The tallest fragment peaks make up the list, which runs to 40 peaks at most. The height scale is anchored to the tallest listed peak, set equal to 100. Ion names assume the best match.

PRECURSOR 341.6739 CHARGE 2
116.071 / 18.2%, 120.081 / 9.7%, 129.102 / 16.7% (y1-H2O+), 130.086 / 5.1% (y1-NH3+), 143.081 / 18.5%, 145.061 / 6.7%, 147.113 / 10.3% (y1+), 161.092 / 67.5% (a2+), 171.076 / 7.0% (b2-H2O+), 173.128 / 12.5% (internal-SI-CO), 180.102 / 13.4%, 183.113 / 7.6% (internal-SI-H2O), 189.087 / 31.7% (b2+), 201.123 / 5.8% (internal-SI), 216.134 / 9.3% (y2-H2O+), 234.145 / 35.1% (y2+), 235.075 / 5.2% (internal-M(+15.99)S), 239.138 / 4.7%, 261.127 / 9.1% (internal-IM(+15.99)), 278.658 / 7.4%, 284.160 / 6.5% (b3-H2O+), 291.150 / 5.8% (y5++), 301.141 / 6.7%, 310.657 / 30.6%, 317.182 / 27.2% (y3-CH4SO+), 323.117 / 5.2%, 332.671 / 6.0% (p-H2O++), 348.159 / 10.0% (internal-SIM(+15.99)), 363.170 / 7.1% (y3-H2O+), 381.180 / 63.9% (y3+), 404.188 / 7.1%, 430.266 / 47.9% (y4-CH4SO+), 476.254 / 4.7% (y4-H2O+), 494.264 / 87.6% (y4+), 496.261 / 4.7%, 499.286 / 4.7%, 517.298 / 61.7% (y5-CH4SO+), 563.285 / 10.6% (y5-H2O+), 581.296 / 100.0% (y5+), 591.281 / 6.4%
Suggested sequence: TSIM(+15.99)SK (confidence 99%)
Molecular formula: C27H51N7O11S
Theoretical neutral mass: 681.3367 Da
Explained intensity: 82%
Cleavages seen: 5 of 5
Protein: T-complex protein 1 subunit theta (CCT8, P50990)
Protein positions: 166-171
Measured neutral mass: 681.333 Da

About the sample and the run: The sample is from Homo sapiens. The proteins were cleaved with trypsin. Method used for fragmentation: HCD.